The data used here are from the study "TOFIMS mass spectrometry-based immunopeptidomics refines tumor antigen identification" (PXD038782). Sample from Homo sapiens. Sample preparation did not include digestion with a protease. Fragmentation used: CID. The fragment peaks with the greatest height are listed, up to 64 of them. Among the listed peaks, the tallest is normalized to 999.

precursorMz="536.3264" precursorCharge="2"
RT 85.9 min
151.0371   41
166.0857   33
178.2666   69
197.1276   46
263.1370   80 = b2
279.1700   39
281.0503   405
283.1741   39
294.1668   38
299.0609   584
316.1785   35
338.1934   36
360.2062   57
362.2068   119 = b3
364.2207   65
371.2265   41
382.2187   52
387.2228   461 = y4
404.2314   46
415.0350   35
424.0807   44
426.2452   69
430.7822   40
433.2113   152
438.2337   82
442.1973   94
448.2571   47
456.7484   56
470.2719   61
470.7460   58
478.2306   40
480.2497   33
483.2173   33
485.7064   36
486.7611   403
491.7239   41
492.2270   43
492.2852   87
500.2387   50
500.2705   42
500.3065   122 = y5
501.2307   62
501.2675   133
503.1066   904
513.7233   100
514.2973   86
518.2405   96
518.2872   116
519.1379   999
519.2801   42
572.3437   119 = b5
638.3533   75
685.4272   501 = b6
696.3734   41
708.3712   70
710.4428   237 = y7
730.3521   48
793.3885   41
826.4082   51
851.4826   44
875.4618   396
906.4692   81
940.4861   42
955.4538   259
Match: VYVPILPASL - high
Modifications: none
Monoisotopic mass: 1070.6376 Da
Error: +0.6 ppm
Measured neutral mass: 1070.638 Da